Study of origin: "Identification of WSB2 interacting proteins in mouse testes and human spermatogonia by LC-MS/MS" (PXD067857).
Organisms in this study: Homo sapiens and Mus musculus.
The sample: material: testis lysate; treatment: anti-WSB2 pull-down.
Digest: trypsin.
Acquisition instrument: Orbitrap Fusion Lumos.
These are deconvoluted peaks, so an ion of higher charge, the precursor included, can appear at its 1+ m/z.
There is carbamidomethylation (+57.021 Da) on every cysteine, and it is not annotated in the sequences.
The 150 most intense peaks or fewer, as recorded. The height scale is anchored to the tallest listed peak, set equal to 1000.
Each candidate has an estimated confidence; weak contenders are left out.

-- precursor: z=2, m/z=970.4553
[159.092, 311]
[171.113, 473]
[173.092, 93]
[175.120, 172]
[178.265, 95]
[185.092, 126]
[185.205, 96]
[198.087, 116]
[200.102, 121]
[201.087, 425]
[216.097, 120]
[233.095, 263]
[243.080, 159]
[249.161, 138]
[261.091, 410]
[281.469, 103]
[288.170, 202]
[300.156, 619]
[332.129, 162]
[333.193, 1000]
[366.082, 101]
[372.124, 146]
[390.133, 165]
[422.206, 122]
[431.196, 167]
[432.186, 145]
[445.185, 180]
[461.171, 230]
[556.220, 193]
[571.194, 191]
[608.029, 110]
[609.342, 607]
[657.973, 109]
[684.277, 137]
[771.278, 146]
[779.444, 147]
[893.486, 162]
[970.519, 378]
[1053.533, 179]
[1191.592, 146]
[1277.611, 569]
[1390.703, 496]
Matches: {"VAEMEAQQCNGIYIWK": "confident"}
PTMs: only the fixed ones; Monoisotopic mass: 1938.8968 Da; Intensity explained: 45%; Cleavages seen: 8 of 15; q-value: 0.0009; From protein: TNF receptor-associated factor 6 (Traf6, P70196); Measured neutral mass: 1938.896 Da; Order not fixed by the main ion series: V1-A2, E5-Q8, G11-I12, Y13-I14, W15-K16
Marked peaks: 333.193 (y2), 300.156 (b3), 609.342 (y4), 171.113 (b2), 159.092 (Imm-W), 461.171 (int(AEME)), 445.185 (int(CNGI)), 1053.533 (y8), 431.196 (b4), 390.133 (int(EME)), 332.129 (int(AEM)), 893.486 (y7), 779.444 (y6), 372.124 (int(EME-H2O))